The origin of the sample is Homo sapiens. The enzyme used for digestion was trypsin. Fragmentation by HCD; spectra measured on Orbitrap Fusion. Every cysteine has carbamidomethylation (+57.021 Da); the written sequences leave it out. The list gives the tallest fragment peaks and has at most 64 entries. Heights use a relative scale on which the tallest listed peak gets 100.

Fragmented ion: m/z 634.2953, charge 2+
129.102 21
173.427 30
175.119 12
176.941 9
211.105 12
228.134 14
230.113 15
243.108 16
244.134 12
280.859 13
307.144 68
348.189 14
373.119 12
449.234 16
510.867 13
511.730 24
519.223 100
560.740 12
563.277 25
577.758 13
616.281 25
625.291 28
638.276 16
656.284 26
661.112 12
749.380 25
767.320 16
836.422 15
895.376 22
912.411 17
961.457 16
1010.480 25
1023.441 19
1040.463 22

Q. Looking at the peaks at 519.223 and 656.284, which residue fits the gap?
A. The distance between the peaks is 137.061, which fits the residue mass of histidine (H), 137.059.

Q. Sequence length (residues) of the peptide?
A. Residues: 10.

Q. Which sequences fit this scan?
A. LNQQQHPDCK
Probability correct: 99%
Competing matches: none

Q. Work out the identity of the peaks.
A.
y2 +CK: 307.144
y4 +PD: 519.223
y5 +H: 656.284
y7 +QQ: 912.411
y8 +Q: 1040.463
y9^2+ +N: 577.758
b2 +LN: 228.134
b6: 749.380
b8 +PD: 961.457
y1-H2O: 129.102
y5-H2O: 638.276
y6-NH3: 767.320
y7-NH3: 895.376
y8-NH3: 1023.441
y8-H2O^2+: 511.730
b2-NH3: 211.105
parent-H2O^2+: 625.291
int. NQ: 243.108
int. PDC: 373.119

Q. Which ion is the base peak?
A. m/z 519.223, ion y4, the last 4 residues (PDCK), charge 1+.

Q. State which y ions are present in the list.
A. y2, y4, y5, y7, y8 and y9.

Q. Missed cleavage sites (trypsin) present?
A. None were missed.